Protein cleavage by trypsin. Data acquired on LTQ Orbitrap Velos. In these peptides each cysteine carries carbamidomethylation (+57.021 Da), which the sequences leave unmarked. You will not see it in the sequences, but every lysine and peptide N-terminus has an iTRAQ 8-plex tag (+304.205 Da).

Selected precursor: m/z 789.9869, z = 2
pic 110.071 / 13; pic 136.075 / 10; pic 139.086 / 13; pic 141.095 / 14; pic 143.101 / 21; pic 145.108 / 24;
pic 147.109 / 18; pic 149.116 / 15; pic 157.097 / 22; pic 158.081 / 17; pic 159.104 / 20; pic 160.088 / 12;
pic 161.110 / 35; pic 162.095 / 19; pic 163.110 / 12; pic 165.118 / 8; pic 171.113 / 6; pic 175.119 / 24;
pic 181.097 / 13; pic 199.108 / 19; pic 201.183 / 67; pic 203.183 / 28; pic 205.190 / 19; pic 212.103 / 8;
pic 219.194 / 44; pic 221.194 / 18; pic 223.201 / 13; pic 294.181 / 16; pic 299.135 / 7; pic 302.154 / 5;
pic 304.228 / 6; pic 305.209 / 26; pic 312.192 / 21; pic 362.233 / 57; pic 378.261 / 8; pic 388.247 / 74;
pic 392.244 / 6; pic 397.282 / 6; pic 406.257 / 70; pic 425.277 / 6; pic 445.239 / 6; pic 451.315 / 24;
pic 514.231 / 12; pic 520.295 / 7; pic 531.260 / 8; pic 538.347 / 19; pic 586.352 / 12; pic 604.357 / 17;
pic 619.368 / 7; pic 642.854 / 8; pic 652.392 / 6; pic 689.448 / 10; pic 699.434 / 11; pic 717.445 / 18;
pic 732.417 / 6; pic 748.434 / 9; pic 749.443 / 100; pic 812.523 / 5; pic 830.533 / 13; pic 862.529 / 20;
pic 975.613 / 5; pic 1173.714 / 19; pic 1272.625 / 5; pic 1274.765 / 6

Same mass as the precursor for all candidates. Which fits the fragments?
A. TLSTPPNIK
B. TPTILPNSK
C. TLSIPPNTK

B
Count of matched b and y ions: 4 for A, 11 for B and 3 for C.

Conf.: 0.99
Fragment assignments:
| m/z | ion |
|---|---|
| 749.443 | y4 |
| 406.257 | b1 |
| 451.315 | y1 |
| 312.192 | int. PTI |
| 862.529 | y5 |
| 538.347 | y2 |
| 1173.714 | y8 |
| 717.445 | b4 |
| 604.357 | b3 |
| 294.181 | int. PTI-H2O |
| 830.533 | b5 |
| 586.352 | b3-H2O |
| 699.434 | b4-H2O |
| 689.448 | a4 |
| 378.261 | a1 |
| 299.135 | int. PNS |
| 652.392 | y3 |
| 732.417 | y4-NH3 |
| 425.277 | int. PTIL |
| 975.613 | y6 |
| 812.523 | b5-H2O |